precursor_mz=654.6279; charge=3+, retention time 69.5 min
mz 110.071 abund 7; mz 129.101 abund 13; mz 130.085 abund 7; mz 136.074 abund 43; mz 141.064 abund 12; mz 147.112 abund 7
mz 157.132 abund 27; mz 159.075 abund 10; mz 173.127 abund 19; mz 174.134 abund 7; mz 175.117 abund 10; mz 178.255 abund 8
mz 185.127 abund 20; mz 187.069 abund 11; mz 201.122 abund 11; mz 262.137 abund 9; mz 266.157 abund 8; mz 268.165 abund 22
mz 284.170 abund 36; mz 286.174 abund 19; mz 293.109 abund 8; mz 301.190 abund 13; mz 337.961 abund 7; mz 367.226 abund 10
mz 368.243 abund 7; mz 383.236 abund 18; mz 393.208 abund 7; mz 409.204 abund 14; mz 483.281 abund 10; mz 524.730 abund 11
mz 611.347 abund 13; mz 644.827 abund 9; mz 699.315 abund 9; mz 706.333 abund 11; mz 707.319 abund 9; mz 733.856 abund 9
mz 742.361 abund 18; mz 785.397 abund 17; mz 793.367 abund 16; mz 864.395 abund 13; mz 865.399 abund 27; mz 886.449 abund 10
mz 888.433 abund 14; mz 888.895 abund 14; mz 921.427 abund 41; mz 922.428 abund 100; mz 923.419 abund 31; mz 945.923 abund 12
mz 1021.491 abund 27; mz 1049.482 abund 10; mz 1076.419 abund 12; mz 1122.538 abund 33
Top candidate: ADYESHN[-17.0265]LYTC[+71.0371]EVVHK (0.35)
Peak annotations: [(110.071, "H immonium"), (129.101, "y1-H2O"), (130.085, "y1-NH3"), (136.074, "Y immonium"), (147.112, "y1"), (159.075, "a2"), (187.069, "b2"), (284.170, "y2"), (383.236, "y3"), (393.208, "y6²⁺"), (611.347, "y5"), (742.361, "y12²⁺"), (785.397, "y6"), (886.449, "y7"), (945.923, "y15²⁺"), (1076.419, "b9")]

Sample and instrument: Proteins were cut into peptides with trypsin. The experiment used HCD for fragmentation.